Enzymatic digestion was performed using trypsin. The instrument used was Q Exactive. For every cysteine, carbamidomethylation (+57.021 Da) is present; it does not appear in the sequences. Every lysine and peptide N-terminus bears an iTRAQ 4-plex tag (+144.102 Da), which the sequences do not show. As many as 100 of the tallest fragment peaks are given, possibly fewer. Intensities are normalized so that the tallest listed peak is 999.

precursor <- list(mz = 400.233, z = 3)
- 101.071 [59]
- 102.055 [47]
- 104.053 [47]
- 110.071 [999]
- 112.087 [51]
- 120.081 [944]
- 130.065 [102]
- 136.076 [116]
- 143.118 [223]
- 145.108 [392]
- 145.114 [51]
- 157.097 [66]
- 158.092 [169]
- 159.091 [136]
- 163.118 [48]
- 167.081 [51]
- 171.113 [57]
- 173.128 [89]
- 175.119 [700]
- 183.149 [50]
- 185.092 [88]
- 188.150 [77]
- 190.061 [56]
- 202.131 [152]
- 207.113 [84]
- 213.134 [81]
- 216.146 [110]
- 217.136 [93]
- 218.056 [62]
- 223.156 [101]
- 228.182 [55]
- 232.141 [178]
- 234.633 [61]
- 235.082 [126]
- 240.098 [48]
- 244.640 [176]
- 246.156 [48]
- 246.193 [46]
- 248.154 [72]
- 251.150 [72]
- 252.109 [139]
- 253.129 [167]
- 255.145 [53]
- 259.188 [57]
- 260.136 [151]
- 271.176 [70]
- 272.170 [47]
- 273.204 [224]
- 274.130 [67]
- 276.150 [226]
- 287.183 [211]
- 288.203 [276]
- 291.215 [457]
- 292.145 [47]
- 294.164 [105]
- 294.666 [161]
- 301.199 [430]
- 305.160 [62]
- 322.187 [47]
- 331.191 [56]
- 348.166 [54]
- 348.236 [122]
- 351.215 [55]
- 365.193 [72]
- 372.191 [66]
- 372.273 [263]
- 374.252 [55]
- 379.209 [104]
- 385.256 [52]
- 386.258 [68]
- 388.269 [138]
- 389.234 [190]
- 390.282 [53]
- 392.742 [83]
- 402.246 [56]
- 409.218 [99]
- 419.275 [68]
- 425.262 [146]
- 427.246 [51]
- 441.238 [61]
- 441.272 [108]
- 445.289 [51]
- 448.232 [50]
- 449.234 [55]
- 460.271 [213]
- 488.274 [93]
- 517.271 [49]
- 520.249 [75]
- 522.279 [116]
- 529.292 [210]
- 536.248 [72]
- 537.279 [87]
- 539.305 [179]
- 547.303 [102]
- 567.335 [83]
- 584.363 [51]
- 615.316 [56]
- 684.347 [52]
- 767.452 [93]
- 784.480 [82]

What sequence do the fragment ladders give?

At charge 3+, a precursor m/z of 400.233 gives a neutral mass of 1197.677 Da.

y series read C-terminus first; origin at water plus a proton (19.018):
y1 175.119: +156.101 = R
y2 288.203: +113.084 = L/I
y3 425.262: +137.059 = H
y4 539.305: +114.043 = N
Last y -> MH+ (whole peptide): 659.38 = a stretch of undetermined residues

b-ion series, N-terminus onward, starting at 1.007 (a proton):
b1 276.150: +275.143 = M with the terminal +144.10
b2 389.234: +113.084 = L/I
b3 460.271: +71.037 = A
b4 547.303: +87.032 = S

Across the two ladders, b 547.303 to the complement of y 539.305: 113.08 = L/I

The peptide assignment is MLASLNHIR, for which the calculated mass is 1197.677 Da. Caveat: nothing in these steps tells L from I.

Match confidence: 99%
Ion assignments: 175.119 = y1, 288.203 = y2, 425.262 = y3, 213.134 = y3(2+), 539.305 = y4, 276.150 = b1, 389.234 = b2, 460.271 = b3, 547.303 = b4, 158.092 = y1-17, 271.176 = y2-17, 522.279 = y4-17, 529.292 = b4-18, 248.154 = a1, 365.193 = int LNH, 104.053 = immonium M, 110.071 = immonium H, 112.087 = immonium R-17, 145.108 = intact tag